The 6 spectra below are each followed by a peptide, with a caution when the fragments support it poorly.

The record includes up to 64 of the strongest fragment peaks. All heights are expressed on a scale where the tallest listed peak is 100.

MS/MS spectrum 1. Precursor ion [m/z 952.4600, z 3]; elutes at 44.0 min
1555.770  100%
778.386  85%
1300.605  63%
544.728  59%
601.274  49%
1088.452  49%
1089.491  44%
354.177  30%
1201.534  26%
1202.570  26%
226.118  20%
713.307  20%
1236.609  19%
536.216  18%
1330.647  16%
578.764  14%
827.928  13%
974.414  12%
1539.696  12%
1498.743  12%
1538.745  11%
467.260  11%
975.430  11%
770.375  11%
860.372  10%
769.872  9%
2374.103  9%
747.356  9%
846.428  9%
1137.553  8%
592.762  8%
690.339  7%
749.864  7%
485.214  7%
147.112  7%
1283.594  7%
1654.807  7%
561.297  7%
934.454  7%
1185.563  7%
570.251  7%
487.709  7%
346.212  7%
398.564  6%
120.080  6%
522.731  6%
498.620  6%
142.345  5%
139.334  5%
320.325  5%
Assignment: HSM(+15.99)LNNFNNIVPQQLNEVE(+57.02)NTAQK
Match probability: 0.65
Runners-up: none
Fragment assignments:
immonium F 120.080
y1 147.112
internal-PQ 226.118
y3 346.212
internal-PQQ 354.177
internal-PQQL 467.260
b4 485.214
b8^2 487.709
b9-17^2 536.216
b9^2 544.728
y5 561.297
b10-17^2 592.762
b10^2 601.274
b12-18^2 690.339
b6 713.307
y6 747.356
y13-17^2 769.872
y13-17^2 isotope 770.375
y13^2 778.386
y14^2 827.928
y7 846.428
b7 860.372
b8 974.414
b9 1088.452
y10-17 1185.563
b10 1201.534
b11-64 1236.609
b11-17 1283.594
b11 1300.605
y11 1330.647
y13-17 1538.745
y13 1555.770
y14 1654.807

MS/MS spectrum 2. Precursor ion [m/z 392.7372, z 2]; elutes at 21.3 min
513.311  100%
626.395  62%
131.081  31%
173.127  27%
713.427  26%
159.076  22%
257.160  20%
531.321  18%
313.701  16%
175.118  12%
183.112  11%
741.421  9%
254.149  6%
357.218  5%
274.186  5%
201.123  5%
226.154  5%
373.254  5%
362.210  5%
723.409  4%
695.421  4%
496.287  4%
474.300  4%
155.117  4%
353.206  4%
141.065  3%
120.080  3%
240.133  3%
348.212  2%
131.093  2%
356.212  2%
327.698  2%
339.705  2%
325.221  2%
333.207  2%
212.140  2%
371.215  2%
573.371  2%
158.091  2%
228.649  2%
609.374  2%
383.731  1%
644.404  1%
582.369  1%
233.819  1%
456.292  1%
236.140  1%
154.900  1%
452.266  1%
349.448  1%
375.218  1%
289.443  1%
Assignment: no confident match

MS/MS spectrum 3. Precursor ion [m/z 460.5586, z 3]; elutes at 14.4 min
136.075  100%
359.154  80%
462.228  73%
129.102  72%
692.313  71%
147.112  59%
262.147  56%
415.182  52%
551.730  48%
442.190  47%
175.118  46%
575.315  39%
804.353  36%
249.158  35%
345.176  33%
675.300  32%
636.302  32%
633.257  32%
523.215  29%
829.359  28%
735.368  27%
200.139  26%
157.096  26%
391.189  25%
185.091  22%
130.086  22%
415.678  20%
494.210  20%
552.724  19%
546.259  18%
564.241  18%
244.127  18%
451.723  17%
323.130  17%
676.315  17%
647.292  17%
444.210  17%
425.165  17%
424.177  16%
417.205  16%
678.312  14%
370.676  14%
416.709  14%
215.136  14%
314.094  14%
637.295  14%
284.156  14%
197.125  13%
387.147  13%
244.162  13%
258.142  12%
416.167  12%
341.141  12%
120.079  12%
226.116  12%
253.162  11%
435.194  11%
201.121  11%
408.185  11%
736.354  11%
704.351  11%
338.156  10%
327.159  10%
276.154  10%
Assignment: IREM(+15.99)EELAESR as its M+1 isotope
Match probability: 0.99
Runners-up: none
PTMs: oxidation on M4
Monoisotopic mass: 1377.6558 Da
Fragment assignments:
y1 175.118
b2-17 253.162
y2 262.147
b5^2 338.156
y3 391.189
y7^2 417.205
y4-18 444.210
y4 462.228
b4 546.259
y5 575.315
b5 675.300
y6 704.351
b6 804.353

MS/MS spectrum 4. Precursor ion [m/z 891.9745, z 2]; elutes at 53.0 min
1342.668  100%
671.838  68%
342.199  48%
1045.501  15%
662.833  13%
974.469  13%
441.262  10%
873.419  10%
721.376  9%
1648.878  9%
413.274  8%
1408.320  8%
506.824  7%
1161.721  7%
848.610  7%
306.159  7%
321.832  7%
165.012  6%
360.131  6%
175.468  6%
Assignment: LDIVPTVATTHVTEMR
Match probability: 0.90
Runners-up: none
PTMs: none
Monoisotopic mass: 1781.9346 Da
Fragment assignments:
y2 306.159
b3 342.199
y12-18^2 662.833
y12^2 671.838
y13^2 721.376
y7 873.419
y8 974.469
y9 1045.501
y12 1342.668

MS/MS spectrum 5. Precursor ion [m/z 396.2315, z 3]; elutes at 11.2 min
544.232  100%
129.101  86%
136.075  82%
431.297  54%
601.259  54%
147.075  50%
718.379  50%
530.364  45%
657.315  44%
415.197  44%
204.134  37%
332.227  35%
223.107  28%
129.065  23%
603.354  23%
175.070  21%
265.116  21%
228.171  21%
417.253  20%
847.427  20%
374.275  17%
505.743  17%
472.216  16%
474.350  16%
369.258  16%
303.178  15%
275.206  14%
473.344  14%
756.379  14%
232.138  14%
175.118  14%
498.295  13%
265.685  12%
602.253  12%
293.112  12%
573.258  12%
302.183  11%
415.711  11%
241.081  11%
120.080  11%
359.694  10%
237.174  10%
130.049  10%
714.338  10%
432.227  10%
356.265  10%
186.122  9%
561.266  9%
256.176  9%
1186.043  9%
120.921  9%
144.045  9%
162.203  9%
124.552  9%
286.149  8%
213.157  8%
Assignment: REEEIVVK(+57.02)K
Match probability: 0.55
Runners-up: REEEIVVKK(+57.02), 0.20
Positional isomers that this scan does not fully resolve.
Fragment assignments, taking the likeliest candidate:
y1-18 129.101
y4^2 265.685
b2 286.149
y2 332.227
b3 415.197
y3 431.297
y4 530.364
b4 544.232
b5 657.315
b6 756.379

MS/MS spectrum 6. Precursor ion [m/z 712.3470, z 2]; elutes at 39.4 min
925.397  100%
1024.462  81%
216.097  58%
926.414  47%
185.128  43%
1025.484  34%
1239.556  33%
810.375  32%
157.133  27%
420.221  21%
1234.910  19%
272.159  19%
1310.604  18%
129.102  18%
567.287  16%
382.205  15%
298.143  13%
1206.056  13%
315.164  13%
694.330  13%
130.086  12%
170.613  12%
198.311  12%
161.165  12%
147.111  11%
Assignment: LASQVN(+0.98)GGEFSWK
Match probability: 0.99
Runners-up: none
PTMs: deamidation on N6
Monoisotopic mass: 1422.6779 Da
Fragment assignments:
y1-18 129.102
y1-17 130.086
y1 147.111
a2 157.133
b2 185.128
internal-SQ 216.097
b3 272.159
internal-SQV 315.164
b4-18 382.205
y3 420.221
y4 567.287
y7 810.375
y8 925.397
y9 1024.462
y11 1239.556
y12 1310.604

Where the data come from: In terms of species, the sample is from Caenorhabditis elegans. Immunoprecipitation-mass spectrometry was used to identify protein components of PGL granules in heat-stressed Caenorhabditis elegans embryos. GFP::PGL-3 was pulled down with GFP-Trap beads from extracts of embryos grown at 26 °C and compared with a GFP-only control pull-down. Recorded for this sample: material: embryos; treatment: heat stress (26 °C); extract: GFP-Trap immunoprecipitation. The proteins were cleaved with trypsin. Note that the data were acquired on Orbitrap Exploris 480 with HCD fragmentation.